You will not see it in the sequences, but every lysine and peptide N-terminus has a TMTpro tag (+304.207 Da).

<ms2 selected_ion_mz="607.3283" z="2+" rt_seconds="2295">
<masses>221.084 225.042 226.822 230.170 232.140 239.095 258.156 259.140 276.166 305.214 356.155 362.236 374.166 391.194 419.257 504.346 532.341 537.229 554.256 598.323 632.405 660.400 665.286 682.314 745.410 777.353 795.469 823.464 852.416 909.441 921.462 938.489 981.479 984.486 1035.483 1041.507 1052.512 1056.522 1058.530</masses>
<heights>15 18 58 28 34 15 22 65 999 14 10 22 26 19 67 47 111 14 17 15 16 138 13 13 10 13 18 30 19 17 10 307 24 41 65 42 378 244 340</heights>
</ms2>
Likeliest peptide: GGIQYDTR
Estimated probability: 0.99
Close rivals: nothing close
PTMs: only the fixed ones
Formula: C46[13C]7H85N13[15N]2O17
Mass error: -0.2 ppm
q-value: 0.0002
Annotation: 276.166 -> y2; 938.489 -> b6; 660.400 -> b4; 532.341 -> b3; 419.257 -> b2; 259.140 -> y2-NH3; 504.346 -> a3; 823.464 -> b5; 374.166 -> y3-NH3; 362.236 -> b1; 258.156 -> y2-H2O; 852.416 -> y7; 391.194 -> y3; 795.469 -> a5; 554.256 -> y4; 632.405 -> a4; 598.323 -> prec-H2O++; 537.229 -> y4-NH3; 305.214 -> tag ion; 665.286 -> y5-NH3; 682.314 -> y5; 921.462 -> b6-NH3

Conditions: The digest was prepared with trypsin. Instrument used: Orbitrap Fusion Lumos.